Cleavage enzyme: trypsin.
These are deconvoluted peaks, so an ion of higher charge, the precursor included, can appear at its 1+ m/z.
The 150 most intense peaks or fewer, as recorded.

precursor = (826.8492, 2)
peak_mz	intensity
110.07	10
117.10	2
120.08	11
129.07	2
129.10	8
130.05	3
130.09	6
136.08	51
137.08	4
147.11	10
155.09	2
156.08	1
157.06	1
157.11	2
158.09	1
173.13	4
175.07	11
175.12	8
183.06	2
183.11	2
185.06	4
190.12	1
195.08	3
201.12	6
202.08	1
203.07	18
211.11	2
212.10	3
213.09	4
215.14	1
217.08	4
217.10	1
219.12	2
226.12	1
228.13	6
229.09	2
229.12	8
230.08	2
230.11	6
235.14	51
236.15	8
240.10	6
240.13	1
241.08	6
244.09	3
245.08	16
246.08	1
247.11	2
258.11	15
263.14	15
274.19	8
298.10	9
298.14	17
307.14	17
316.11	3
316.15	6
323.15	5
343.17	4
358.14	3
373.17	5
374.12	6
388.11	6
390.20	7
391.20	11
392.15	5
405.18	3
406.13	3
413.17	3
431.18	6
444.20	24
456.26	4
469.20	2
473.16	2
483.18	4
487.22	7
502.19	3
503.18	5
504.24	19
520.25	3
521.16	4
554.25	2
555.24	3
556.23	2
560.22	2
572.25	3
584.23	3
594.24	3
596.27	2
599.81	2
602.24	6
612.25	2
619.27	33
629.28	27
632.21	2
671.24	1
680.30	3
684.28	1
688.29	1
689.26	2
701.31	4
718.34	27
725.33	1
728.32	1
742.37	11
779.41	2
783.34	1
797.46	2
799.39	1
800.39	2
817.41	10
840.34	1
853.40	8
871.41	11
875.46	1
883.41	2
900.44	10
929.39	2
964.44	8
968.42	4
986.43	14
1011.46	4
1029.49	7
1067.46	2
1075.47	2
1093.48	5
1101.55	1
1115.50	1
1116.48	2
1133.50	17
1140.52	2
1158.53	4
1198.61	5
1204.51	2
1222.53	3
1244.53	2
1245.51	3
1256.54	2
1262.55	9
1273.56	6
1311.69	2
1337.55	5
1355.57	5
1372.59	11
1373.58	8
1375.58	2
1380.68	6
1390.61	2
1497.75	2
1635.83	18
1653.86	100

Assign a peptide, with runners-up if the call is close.
DSLDEEM[Oxidation]VVDNNEK (0.99)

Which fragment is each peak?
147.11: y1 +K
390.20: y3 +NE
504.24: y4 +N
619.27: y5 +D
718.34: y6 +V
817.41: y7 +V
964.44: y8 +M[Oxidation]
1093.48: y9 +E
1222.53: y10 +E
1337.55: y11 +D
203.07: b2 +DS
316.15: b3 +L
431.18: b4 +D
560.22: b5 +E
689.26: b6 +E
129.10: y1-H2O
130.09: y1-NH3
373.17: y3-NH3
487.22: y4-NH3
602.24: y5-NH3
701.31: y6-NH3
900.44: y8-CH4SO
1029.49: y9-CH4SO
1075.47: y9-H2O
1158.53: y10-CH4SO
1204.51: y10-H2O
1273.56: y11-CH4SO
185.06: b2-H2O
298.14: b3-H2O
413.17: b4-H2O
175.07: a2
374.12: int(DEE)
406.13: int(EEM[Oxidation])
473.16: int(DNNE)
521.16: int(DEEM[Oxidation])

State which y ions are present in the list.
y1, y3, y4, y5, y6, y7, y8, y9, y10 and y11.

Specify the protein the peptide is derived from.
SFRICE_007299 (LOC126913093, A0A2H1WM04, Spodoptera frugiperda), residues 192 to 205.

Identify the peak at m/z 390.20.
The peak at m/z 390.20 comes from y3, that is, the last 3 residues (NEK), charge 1+.

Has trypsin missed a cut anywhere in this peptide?
No.